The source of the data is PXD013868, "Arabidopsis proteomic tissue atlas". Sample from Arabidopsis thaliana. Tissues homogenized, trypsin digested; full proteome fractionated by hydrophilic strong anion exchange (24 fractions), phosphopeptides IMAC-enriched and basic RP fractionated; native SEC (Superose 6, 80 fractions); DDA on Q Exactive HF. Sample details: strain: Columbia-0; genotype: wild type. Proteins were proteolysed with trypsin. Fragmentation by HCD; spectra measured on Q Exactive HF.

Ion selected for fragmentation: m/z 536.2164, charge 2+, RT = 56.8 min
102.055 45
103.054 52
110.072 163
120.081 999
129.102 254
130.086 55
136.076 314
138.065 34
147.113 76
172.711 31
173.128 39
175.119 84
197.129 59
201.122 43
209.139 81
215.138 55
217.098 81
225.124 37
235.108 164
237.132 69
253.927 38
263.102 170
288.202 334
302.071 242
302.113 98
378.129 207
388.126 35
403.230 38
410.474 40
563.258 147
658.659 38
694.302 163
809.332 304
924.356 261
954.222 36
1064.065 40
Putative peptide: FDDMC[Carbamidomethyl]DLR 99%
Share of listed intensity explained: 58%
Bonds covered: 7 of 7
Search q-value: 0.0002
Fragment assignments: immonium F at 120.081; y2 at 288.202; y6 at 809.332; y7 at 924.356; b3 at 378.129; b2 at 263.102; a2 at 235.108; y5 at 694.302; y4 at 563.258; y1 at 175.119; y3 at 403.230